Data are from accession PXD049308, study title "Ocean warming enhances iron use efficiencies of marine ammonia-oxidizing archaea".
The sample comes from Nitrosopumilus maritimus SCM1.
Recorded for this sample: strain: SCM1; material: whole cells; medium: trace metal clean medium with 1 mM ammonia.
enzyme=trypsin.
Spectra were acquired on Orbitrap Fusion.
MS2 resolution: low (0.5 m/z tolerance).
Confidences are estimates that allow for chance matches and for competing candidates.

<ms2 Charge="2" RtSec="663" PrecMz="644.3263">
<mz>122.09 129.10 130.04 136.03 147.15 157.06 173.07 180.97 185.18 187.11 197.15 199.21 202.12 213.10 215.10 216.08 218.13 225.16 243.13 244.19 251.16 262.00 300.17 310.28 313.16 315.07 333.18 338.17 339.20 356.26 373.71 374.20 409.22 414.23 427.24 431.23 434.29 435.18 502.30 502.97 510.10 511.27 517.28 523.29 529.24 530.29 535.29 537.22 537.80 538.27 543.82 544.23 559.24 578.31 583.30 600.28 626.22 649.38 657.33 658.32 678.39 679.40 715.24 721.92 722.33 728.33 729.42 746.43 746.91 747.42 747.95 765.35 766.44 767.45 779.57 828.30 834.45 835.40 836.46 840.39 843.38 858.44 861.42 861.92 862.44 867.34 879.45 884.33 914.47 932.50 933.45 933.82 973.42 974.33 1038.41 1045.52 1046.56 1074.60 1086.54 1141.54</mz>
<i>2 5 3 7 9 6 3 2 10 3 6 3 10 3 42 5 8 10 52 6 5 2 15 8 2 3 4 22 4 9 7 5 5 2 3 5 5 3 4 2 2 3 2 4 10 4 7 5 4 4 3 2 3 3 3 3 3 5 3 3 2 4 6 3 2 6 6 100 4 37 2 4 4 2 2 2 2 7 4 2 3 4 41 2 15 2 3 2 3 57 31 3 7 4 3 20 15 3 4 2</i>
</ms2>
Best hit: ELIADPNTTDAK
Certainty: 99%
Modified residues: none
Theoretical neutral mass: 1286.6354 Da
Intensity explained: 57%
Bonds covered: 10 of 11
Protein match: Leucine--tRNA ligase (leuS, A9A564)
Location: 862-873
Species: Nitrosopumilus maritimus
Measured neutral mass: 1286.638 Da
Order taken from the database: E1-L2
Assigned peaks: 746.43 is y7; 932.50 is y9; 243.13 is b2; 215.10 is a2; 861.42 is y8; 933.45 is y9 M+1; 338.17 is b3-H2O; 1045.52 is y10; 1046.56 is y10 M+1; 225.16 is b2-H2O; 356.26 is b3; 147.15 is y1; 218.13 is y2; 535.29 is y5; 728.33 is y7-H2O; 129.10 is y1-H2O; 649.38 is y6; 434.29 is y4; 409.22 is b4-H2O; 333.18 is y3; 427.24 is b4; 914.47 is y9-H2O; 843.38 is y8-H2O; 517.28 is y5-H2O; 1141.54 is b11